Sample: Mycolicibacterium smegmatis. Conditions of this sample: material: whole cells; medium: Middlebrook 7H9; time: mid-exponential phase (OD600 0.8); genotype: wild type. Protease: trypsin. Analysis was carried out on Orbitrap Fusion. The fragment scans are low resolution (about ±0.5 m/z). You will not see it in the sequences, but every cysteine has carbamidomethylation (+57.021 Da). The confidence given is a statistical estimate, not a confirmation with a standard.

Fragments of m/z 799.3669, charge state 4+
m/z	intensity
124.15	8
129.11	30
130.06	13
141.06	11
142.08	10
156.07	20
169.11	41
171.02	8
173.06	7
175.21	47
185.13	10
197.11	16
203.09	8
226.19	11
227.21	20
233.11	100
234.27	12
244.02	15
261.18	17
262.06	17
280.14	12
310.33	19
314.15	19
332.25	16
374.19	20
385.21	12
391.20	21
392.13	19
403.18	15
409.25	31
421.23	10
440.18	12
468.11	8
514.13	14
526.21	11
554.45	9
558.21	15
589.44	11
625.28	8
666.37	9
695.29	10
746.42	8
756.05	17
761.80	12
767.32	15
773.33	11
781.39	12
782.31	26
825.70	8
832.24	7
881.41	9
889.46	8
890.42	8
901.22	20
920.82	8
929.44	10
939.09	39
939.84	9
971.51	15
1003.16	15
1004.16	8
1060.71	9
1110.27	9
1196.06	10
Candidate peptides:
1) M(+15.99)ILTTETAVVDKPADEDEHGHGHHHGHAH (high, 99%)
Modifications: oxidation on M1 | Calculated monoisotopic mass: 3193.4384 Da | Bond coverage: 14 of 28 | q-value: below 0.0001 | Measured neutral mass: 3193.438 Da | Order taken from the database: M1-I2, T4-V9, A14-H21, G26-H27
Matched peaks:
  156.07 y1
  227.21 y2
  233.11 a2
  261.18 b2
  374.19 b3
  403.18 y4-H2O
  421.23 y4
  558.21 y5
  695.29 y6
  832.24 y7
  881.41 y16-H2O++
  889.46 y8
  890.42 y16++
  939.09 y17++
  1003.16 y18++
  1060.71 y19++
  1110.27 y20++